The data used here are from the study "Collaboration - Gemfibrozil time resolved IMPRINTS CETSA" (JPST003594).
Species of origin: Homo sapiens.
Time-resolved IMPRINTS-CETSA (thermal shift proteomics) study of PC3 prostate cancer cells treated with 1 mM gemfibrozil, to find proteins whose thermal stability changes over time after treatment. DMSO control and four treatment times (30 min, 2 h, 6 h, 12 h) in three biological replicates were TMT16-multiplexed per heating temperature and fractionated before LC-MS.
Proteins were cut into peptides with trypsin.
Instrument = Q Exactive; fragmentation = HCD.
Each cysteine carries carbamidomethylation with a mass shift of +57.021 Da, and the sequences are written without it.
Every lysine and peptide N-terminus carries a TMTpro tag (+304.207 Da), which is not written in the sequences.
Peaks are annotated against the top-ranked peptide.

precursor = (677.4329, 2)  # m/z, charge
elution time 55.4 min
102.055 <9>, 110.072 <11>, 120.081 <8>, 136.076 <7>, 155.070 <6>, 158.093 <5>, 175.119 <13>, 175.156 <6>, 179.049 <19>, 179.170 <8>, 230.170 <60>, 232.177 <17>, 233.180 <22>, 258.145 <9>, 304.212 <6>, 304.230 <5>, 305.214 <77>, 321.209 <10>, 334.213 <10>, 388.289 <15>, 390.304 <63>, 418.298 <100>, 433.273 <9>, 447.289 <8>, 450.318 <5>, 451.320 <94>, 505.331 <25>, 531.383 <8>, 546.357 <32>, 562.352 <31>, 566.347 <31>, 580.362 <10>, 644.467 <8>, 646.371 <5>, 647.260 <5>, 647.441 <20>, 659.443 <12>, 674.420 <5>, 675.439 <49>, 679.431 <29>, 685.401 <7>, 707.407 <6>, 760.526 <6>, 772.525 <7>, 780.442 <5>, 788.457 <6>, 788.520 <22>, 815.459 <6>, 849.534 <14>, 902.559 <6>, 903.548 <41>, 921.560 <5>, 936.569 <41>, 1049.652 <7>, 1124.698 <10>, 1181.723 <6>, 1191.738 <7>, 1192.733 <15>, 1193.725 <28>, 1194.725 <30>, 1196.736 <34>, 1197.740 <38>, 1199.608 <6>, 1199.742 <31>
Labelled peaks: 451.320 y1 +K, 566.347 y2 +D, 679.431 y3 +L, 849.534 y5 +GI, 936.569 y6 +S, 418.298 b1 +L, 505.331 b2 +S, 562.352 b3 +G, 675.439 b4 +I, 788.520 b5 +L, 903.548 b6 +D, 390.304 a1, 647.441 a4, 760.526 a5, 258.145 internal SGI, 305.214 intact tag
Peptide call: LSGILDK, highly likely
PTMs: only the fixed ones | Error: -0.9 ppm | Bond coverage: 6 of 6 | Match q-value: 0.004